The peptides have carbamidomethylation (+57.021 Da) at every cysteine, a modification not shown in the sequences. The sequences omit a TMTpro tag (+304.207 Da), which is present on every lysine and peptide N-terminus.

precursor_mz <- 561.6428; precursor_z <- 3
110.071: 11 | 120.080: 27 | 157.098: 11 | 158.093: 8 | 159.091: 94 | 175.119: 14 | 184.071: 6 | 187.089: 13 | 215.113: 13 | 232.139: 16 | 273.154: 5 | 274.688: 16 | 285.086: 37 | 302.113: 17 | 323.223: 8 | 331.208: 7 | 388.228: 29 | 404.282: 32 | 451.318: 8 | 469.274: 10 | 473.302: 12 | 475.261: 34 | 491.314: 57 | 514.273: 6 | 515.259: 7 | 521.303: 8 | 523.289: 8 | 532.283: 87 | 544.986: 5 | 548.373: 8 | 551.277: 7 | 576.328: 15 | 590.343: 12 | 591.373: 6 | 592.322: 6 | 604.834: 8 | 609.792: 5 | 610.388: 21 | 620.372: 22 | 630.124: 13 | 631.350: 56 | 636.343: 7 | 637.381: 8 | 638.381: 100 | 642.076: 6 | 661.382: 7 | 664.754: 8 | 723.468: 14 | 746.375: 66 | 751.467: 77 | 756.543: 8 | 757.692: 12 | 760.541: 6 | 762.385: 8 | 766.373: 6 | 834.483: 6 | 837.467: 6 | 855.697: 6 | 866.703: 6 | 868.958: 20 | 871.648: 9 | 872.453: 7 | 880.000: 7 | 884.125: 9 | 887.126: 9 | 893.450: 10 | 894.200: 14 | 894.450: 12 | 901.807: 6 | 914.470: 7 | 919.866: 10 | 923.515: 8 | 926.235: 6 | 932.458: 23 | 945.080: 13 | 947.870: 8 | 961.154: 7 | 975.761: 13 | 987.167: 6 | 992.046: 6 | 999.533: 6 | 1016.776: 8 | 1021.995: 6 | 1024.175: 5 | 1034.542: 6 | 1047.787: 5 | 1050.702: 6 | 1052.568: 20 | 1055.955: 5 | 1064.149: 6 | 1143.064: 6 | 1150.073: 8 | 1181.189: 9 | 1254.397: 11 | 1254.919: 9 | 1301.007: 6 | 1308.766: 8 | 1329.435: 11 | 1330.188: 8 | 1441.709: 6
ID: VSFLWDVGSGVGR
Match probability: 0.99
PTMs: only the fixed ones | Elemental formula: C71[13C]7H120N18[15N]2O21 | Error: -2.8 ppm | Bond coverage: 12 of 12 | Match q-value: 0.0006 | From protein: Laminin subunit alpha-2 (LAMA2, P24043) | Taxon: Homo sapiens | Order not shown by the fragments: none
Fragment assignments: b3 638.381, imm(W) 159.091, y6 532.283, b4 751.467, y8 746.375, b2 491.314, y7 631.350, y5 475.261, b1 404.282, y4 388.228, imm(F) 120.080, y9 932.458, b3-H2O 620.372, a3 610.388, b6 1052.568, int WD 302.113, y2 232.139, y1 175.119, a4 723.468, y2-NH3 215.113, b2-H2O 473.302, int VG 157.098, y1-NH3 158.093, y3 331.208, y6-NH3 515.259, y6-H2O 514.273

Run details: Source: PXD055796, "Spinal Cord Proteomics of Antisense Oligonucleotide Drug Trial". The sample analysed here came from Homo sapiens. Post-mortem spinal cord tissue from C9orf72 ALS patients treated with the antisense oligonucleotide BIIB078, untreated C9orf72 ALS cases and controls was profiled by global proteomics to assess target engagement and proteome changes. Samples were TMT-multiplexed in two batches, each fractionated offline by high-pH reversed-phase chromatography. Recorded for this sample: run type: fraction series; material: spinal cord tissue; extract: high-pH reversed-phase peptide fraction; fraction: 25. The enzyme used for digestion was trypsin. Instrument and fragmentation method: Orbitrap Astral, HCD.